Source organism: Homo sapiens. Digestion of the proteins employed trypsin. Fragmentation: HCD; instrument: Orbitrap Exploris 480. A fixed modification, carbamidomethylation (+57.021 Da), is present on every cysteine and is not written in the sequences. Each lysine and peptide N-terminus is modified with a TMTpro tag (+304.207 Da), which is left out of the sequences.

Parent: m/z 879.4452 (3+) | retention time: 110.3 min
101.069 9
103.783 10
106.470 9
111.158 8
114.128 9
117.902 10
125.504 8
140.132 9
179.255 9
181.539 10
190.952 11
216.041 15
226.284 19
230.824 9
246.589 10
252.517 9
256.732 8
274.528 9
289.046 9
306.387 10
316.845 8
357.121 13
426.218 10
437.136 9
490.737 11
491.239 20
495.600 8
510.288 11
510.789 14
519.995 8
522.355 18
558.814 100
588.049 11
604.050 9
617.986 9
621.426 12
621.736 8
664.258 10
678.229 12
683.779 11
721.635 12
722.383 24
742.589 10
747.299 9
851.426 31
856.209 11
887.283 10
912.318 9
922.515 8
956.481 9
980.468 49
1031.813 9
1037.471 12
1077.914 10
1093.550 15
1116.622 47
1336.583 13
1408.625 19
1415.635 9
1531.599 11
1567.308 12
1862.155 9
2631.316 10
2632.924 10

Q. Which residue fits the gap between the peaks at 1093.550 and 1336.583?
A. That is a gap of 243.033, so it matches tyrosine (Y) with phosphorylation (residue mass 243.030).

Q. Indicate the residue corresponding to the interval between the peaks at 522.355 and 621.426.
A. The spacing of 99.071 matches valine (V), whose residue mass is 99.068.

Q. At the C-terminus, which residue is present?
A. Lysine (K).

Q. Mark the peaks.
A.
y2 522.355
y3 621.426
y6 922.515
y7(2+) 510.288
y8 1116.622
y8(2+) 558.814
b4 722.383
b5 851.426
b6 980.468
b7 1093.550
b8 1336.583
Y(ph) immonium 216.041
y7(2+) M+1 510.789

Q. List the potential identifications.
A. ACSVEELY(+79.97)AIPPDADVAK (99%)

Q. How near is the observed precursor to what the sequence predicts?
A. Expected m/z 879.4440; deviation +1.4 ppm.

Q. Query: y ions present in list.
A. y2, y3, y6, y7 and y8.